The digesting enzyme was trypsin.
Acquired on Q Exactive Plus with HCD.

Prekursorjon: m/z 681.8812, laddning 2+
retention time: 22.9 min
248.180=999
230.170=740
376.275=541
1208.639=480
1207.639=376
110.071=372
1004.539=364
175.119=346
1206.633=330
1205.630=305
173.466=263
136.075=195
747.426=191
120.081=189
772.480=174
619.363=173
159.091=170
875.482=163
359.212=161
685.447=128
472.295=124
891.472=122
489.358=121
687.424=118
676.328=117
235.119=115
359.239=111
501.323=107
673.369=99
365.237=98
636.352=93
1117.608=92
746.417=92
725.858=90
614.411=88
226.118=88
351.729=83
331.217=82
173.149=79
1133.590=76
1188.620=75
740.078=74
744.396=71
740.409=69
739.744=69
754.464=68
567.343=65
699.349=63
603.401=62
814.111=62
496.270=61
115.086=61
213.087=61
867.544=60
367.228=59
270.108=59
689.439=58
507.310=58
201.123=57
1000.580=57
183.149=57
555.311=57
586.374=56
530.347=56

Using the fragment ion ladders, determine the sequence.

Neutral precursor mass: 1361.748 Da, from m/z 681.8812 at charge 2+.

y series | from C-terminus | start H2O + H+ (19.018):
y1 175.119: +156.101 = R
y3 359.239: +184.120 = a gap consistent with A + L/I
y? 744.396: +385.157 = a gap of unknown composition
y? 891.472: +147.076 = F
Intact peptide (MH+) less the final y ion: 471.28 = a gap consistent with E + L/I, or N + Q, after taking off the terminal +229.16

b ions in order from the N-terminus, measured from a proton (1.007):
b1 359.212: +358.205 = E with the terminal +229.16
b2 472.295: +113.083 = L/I
b3 619.363: +147.068 = F
b4 747.426: +128.063 = Q
b5 875.482: +128.056 = Q
b7 1117.608: +242.126 = a gap consistent with E + L/I
Delta (MH+ - H2O - last b): 227.14 = a gap consistent with A + R, or L/I + N, or Q + V

Between the cleavages of b 875.482 and y 359.239, by the precursor mass: 129.04 = E
Between the cleavages of b 1117.608 and y 359.239, by the precursor mass: 113.08 = L/I
Between the cleavages of b 1117.608 and y 175.119, by the precursor mass: 71.04 = A

The peptide in the match is [TMT6plex]-ELFQQELAR, at 1361.751 Da by calculation. The mass differences alone cannot distinguish L from I.

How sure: 99%
Matched peaks:
230.170  whole tag
175.119  y1
747.426  b4
120.081  Imm-F
619.363  b3
875.482  b5
359.212  b1
472.295  b2
891.472  y7
359.239  y3
673.369  parent-NH3^2
1117.608  b7
331.217  a1
744.396  y6